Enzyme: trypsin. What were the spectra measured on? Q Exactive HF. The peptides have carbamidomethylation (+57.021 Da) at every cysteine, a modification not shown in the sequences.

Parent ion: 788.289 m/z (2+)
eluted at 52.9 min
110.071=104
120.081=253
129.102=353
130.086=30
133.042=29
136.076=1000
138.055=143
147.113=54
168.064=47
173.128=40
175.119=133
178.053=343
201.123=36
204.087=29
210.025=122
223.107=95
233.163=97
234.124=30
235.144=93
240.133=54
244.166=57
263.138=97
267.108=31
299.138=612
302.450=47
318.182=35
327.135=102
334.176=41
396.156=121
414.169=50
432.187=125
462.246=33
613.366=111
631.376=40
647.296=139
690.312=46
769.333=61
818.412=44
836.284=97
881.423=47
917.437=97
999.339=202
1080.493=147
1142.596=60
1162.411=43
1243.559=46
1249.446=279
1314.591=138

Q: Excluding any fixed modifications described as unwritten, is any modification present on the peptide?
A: None to report.

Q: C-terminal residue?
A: Glutamate, symbol E.

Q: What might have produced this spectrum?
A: YYSYYCDEHFE
Match probability: 0.99

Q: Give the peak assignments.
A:
* 136.076 = imm(Y)
* 299.138 = a2
* 1249.446 = y9
* 120.081 = imm(F)
* 999.339 = y7
* 432.187 = y3
* 396.156 = b3-H2O
* 110.071 = imm(H)
* 327.135 = b2
* 836.284 = y6
* 414.169 = b3
* 1162.411 = y8
* 267.108 = int EH
* 133.042 = imm(C(cam))